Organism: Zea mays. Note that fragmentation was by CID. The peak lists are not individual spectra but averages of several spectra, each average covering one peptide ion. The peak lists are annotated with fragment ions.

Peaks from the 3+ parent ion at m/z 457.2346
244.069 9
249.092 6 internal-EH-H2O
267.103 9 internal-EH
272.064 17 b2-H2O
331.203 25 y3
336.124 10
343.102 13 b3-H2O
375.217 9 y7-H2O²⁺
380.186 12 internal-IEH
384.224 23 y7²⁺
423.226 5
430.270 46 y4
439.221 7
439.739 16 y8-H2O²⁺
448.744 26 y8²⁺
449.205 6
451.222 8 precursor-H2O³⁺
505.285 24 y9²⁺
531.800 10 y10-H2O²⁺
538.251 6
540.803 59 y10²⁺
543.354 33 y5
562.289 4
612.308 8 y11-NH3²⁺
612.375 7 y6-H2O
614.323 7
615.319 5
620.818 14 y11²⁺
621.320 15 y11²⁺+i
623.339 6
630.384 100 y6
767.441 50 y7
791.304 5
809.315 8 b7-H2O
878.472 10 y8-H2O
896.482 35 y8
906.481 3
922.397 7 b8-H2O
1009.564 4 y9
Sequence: EC[Carbamidomethyl]AIEHSIVGVR (prob. 99%)
Explained intensity: 89%